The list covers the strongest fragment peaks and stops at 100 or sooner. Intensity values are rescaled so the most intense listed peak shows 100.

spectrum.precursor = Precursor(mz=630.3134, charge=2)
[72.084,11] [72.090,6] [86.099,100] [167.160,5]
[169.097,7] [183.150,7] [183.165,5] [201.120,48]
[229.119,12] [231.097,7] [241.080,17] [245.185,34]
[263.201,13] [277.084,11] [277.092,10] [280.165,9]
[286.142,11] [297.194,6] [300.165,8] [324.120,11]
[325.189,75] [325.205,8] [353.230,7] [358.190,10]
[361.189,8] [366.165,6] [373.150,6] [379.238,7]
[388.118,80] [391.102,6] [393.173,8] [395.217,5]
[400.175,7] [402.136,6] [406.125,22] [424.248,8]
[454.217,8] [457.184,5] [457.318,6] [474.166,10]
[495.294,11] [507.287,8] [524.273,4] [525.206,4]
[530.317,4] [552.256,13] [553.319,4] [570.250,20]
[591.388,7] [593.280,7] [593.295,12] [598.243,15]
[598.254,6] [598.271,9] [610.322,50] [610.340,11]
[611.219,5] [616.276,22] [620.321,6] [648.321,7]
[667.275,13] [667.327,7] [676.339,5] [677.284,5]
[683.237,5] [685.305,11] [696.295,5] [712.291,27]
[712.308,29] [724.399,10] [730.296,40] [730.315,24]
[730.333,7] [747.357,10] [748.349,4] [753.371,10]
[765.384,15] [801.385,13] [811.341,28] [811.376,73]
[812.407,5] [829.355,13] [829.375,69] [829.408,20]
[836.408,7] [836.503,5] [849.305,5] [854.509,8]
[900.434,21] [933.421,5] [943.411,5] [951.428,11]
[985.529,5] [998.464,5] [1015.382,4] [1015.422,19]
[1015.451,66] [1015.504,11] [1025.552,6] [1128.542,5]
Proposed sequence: EEM[Oxidation]PLNVADLI (confidence 0.99)
PTMs: oxidation on M3
Elemental formula: C54H90N12O20S
Calculated mass: 1258.6115 Da
Precursor mass error: +0.6 ppm
Bond coverage: 7 of 10
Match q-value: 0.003
Protein match: Eukaryotic initiation factor 4A-I (EIF4A1, P60842)
Location: 396-406
Protein's organism: Homo sapiens
Precursor neutral mass: 1258.612 Da
Fragment assignments:
* 245.185 = y2
* 530.317 = y5
* 854.509 = y8
* 406.125 = b3
* 616.276 = b5
* 730.315 = b6
* 829.375 = b7
* 900.434 = b8
* 1015.451 = b9
* 1128.542 = b10
* 836.503 = y8-H2O
* 241.080 = b2-H2O
* 388.118 = b3-H2O
* 598.254 = b5-H2O
* 712.291 = b6-H2O
* 765.384 = b7-CH4SO
* 811.376 = b7-H2O
* 231.097 = a2
* 801.385 = a7
* 286.142 = int VAD
* 325.189 = int PLN
* 495.294 = int PLNVA
* 610.322 = int PLNVAD
* 72.084 = imm V
* 86.099 = imm L/I

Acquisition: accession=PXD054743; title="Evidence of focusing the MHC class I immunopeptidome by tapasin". Sample organism: Homo sapiens. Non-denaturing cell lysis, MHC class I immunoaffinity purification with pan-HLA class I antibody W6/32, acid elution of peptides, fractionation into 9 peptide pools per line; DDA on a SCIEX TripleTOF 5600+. Experimental condition: strain: LCL 721.220; material: B-lymphoblast cell line; genotype: HLA-B*44:05 W147A mutant with tapasin; extract: MHC class I immunoaffinity purified peptides, acid eluted; fraction: 1. The peptides under study were measured in the absence of a protease digestion step. MS/MS acquired on TripleTOF 5600.